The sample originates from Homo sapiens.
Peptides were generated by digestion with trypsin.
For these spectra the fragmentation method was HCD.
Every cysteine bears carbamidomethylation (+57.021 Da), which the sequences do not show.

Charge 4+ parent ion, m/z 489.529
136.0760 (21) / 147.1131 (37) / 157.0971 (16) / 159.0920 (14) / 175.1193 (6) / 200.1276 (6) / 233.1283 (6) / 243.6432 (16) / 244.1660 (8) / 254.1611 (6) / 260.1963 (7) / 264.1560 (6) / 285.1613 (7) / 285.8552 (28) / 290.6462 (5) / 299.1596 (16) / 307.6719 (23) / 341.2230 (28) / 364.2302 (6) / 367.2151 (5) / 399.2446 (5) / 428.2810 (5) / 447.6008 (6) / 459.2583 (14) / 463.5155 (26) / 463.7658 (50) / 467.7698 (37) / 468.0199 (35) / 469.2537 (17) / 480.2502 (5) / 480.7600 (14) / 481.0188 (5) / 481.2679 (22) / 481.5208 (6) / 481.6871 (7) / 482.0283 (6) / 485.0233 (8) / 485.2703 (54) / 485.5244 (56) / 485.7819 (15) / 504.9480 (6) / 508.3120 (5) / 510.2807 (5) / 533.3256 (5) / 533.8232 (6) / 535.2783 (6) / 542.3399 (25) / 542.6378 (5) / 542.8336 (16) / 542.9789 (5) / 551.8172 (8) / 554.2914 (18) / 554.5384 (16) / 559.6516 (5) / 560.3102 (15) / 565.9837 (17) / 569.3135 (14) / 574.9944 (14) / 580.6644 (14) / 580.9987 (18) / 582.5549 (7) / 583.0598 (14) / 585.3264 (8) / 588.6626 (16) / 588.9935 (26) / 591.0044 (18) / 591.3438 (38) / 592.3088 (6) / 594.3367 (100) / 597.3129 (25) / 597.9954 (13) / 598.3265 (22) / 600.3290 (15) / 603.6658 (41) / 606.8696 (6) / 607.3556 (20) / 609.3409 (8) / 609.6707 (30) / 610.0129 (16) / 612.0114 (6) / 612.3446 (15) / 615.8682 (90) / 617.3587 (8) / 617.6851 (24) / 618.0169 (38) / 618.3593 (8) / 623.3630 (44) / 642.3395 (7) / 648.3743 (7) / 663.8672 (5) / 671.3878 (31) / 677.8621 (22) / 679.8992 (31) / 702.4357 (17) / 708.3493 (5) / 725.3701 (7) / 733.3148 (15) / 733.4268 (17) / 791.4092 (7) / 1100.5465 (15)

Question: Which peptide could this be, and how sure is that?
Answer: {"SPRQQQFLDRVRSPLK": "99%"}

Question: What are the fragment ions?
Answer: 615.87 y10 2+, 485.52 parent-NH3 4+ isotope, 485.27 parent-NH3 4+, 623.36 y15 3+, 603.67 b15 3+, 591.34 y14 3+ isotope, 147.11 y1, 467.77 y15 4+, 468.02 y15 4+ isotope, 671.39 y11-NH3 2+, 679.90 y11 2+, 285.86 y7 3+, 341.22 y6-H2O 2+, 542.34 y9 2+, 597.31 b5, 607.36 y10-NH3 2+, 591.00 y14 3+, 469.25 b4, 565.98 b14 3+, 299.16 b5 2+, 157.10 a2, 1100.55 b9, 569.31 a5, 485.02 parent-H2O 4+, 725.37 b6, 791.41 b13-NH3 2+, 260.20 y2, 533.82 y9-NH3 2+, 606.87 y10-H2O 2+, 708.35 b6-NH3, 510.28 int PRQQ, 533.33 y9-H2O 2+, 428.28 y7 2+, 290.65 b5-NH3 2+